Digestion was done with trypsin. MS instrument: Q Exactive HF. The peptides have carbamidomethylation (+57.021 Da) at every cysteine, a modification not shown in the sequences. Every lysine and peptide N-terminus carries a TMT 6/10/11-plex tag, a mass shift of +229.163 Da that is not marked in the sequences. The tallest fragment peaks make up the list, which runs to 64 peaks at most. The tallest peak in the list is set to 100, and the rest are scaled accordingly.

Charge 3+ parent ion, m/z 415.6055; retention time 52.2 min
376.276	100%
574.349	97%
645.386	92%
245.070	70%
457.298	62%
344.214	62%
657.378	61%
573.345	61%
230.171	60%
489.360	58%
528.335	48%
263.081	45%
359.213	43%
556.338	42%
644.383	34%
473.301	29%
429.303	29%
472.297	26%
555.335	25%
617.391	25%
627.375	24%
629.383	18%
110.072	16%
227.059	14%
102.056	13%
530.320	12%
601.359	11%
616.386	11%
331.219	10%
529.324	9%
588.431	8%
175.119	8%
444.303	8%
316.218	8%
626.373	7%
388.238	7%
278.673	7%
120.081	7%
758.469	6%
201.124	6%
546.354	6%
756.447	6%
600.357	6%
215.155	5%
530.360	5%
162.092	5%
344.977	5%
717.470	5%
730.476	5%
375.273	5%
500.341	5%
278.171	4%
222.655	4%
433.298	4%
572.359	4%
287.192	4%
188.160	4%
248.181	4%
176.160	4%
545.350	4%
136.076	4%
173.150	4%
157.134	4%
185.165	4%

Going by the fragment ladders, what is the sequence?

The precursor at m/z 415.6055, charge 3+, has a neutral mass of 1243.795 Da.

y series, reading in from the C-terminus, initial value water plus a proton (19.018):
y1 376.276: +357.258 = K(+229.16)
y2 489.360: +113.084 = L/I
y3 588.431: +99.071 = V
y4 717.470: +129.039 = E
Gap from the last y ion to MH+: 527.33 = a gap of unknown composition

For the b series, read from the N-terminus and start from a proton (1.007):
b1 344.214: +343.207 = N with the terminal +229.16
b2 457.298: +113.084 = L/I
b3 528.335: +71.037 = A
b4 657.378: +129.043 = E
b5 756.447: +99.069 = V
Delta mass, final b ion to full peptide (MH+ minus water): 470.34 = a gap that could be K(+229.16) + L/I

The peptide in the match is NIAEVIK, at 1243.791 Da by calculation. The steps do not tell L from I, so the letters chosen there are not shown by the ladders.

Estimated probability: 99%
Explained peaks: imm. E 102.056 | intact tag 230.171 | a1 316.218 | b1 344.214 | y1 376.276 | a2 429.303 | b2 457.298 | y2 489.360 | a3 500.341 | b3 528.335 | y3 588.431 | a4 629.383 | b4 657.378 | y4 717.470 | b5 756.447